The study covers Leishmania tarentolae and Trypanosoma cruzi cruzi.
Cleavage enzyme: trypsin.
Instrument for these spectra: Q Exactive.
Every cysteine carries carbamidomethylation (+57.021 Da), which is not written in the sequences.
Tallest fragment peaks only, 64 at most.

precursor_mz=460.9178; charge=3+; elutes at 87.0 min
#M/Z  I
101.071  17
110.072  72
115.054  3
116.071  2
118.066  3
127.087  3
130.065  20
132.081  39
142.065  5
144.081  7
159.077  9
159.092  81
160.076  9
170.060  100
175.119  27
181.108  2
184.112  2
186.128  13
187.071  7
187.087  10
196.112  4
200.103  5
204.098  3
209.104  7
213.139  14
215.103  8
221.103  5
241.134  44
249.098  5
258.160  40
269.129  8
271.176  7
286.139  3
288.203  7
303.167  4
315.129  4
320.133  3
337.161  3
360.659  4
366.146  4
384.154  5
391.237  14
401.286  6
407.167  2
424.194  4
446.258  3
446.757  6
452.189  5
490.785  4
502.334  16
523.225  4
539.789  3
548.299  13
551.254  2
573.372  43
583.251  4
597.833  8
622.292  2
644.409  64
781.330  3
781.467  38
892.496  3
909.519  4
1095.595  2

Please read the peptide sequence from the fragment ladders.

The precursor ion at m/z 460.9178 carries charge 3+, so its neutral mass is 1379.732 Da.

y series read C-terminus first; origin at water plus a proton (19.018):
y1 175.119: +156.101 = R
y2 288.203: +113.084 = L/I
y3 401.286: +113.083 = L/I
y4 502.334: +101.048 = T
y5 573.372: +71.038 = A
y6 644.409: +71.037 = A
y7 781.467: +137.058 = H
y8 909.519: +128.052 = Q
y(n) 1095.595: +186.076 = possibly W, or A + D, or E + G
Final y -> MH+: 285.14 = possibly E + R, or V + W

These steps get as far as (285.14 Da)(186.076 Da)QHAATLLR, leaving the gaps open. L is written for L/I.

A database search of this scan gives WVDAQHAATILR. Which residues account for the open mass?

285.14 = WV (calculated 285.148)
186.076 = DA (calculated 186.064)
The whole peptide comes to 1379.731 Da, against 1379.732 measured.

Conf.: very strong, 99%
Peaks accounted for: 101.071 (imm(Q)), 110.072 (imm(H)), 159.077 (internal DA-CO), 159.092 (imm(W)), 175.119 (y1), 181.108 (internal HA-CO), 187.071 (internal DA), 200.103 (internal AQ), 209.104 (internal HA), 215.103 (internal VD), 258.160 (a2), 271.176 (y2-NH3), 286.139 (internal VDA), 288.203 (y2), 315.129 (internal DAQ), 337.161 (internal AQH), 360.659 (b6-NH3^2), 391.237 (y7^2), 401.286 (y3), 446.258 (y8-H2O^2), 446.757 (y8-NH3^2), 452.189 (internal DAQH), 490.785 (y9^2), 502.334 (y4), 539.789 (y10-NH3^2), 548.299 (y10^2), 573.372 (y5), 583.251 (b5-NH3), 597.833 (y11^2), 644.409 (y6), 781.467 (y7), 892.496 (y8-NH3), 909.519 (y8), 1095.595 (y10)